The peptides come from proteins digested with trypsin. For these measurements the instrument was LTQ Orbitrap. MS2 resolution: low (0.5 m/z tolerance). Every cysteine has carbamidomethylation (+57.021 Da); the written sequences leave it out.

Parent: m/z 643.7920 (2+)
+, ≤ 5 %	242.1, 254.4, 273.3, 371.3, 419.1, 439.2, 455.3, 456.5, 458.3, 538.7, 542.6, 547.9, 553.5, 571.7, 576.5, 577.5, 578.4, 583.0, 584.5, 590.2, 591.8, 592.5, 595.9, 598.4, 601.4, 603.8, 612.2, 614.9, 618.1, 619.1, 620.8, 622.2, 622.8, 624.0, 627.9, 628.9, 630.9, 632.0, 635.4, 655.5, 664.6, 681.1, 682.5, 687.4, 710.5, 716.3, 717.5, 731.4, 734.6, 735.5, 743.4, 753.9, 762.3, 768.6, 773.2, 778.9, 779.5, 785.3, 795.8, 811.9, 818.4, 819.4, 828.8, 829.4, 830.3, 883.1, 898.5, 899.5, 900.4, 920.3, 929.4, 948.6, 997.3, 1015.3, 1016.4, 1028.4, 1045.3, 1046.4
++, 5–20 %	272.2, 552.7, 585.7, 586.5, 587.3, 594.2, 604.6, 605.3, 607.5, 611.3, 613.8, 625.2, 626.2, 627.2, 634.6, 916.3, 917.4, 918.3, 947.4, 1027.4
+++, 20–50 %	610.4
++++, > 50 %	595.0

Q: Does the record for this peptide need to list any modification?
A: Yes - phosphorylation on S8.

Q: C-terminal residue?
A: Arginine, symbol R.

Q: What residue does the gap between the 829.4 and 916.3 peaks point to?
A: Gap: 86.9 | Match: serine (S) | Residue mass: 87.0

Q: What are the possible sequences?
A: {"LKESFENS(ph)PR": "very high, 99%"}

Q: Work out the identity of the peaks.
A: 272.2: y2, 829.4: y6, 916.3: y7, 1045.3: y8, 242.1: b2, 371.3: b3, 458.3: b4, 605.3: b5, 455.3: y4-H3PO4, 818.4: y7-H3PO4, 947.4: y8-H3PO4, 1027.4: y8-H2O, 917.4: b8-H3PO4, 997.3: b8-H2O, 595.0: prec-H3PO4^2, 819.4: y7-H3PO4 isotope, 918.3: b8-H3PO4 isotope, 948.6: y8-H3PO4 isotope, 1046.4: y8 isotope

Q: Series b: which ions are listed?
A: b2, b3, b4 and b5.

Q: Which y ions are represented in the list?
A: y2, y6, y7 and y8.

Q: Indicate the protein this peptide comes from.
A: Arginine-aspartate-rich RNA binding protein-like (LUC7RL, P94088), residues 68 to 77; number of other genes with the same peptide: 2.